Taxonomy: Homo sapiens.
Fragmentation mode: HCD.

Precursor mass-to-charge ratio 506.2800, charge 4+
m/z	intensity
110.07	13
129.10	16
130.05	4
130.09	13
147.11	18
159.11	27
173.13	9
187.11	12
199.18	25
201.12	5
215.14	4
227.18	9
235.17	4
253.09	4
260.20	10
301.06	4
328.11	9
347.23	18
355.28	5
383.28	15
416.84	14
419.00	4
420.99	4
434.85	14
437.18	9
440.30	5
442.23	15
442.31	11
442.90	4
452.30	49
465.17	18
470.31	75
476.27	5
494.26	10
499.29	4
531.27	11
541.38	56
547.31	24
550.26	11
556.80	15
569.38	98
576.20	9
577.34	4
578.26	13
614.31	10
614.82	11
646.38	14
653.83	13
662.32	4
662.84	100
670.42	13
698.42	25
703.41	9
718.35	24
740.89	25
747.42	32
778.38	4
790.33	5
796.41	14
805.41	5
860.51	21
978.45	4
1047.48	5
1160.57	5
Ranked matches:
1. RLLSVEPDDHLTVAESLK (fairly confident, 90%)
Molecular formula: C88H148N24O30
Calculated mass: 2021.0793 Da
Share of listed intensity explained: 82%
Backbone bonds with an ion: 15 of 17
Neutral mass: 2021.091 Da
Fragment assignments:
147.11: y1
260.20: y2
347.23: y3
476.27: y4
547.31: y5
646.38: y6
747.42: y7
860.51: y8
499.29: y9++
556.80: y10++
614.31: y11++
662.84: y12++
442.23: y12+++
383.28: b3
470.31: b4
569.38: b5
698.42: b6
129.10: y1-H2O
130.09: y1-NH3
653.83: y12-H2O++
718.35: y13-H2O++
452.30: b4-H2O
355.28: a3
442.31: a4
541.38: a5
670.42: a6
159.11: internal SV-CO
173.13: internal LS-CO
187.11: internal SV
199.18: internal LL-CO
201.12: internal LS
215.14: internal LT
227.18: internal LL
253.09: internal DH
328.11: internal PDD
465.17: internal PDDH
578.26: internal PDDHL
110.07: immonium H
614.82: y11++ M+1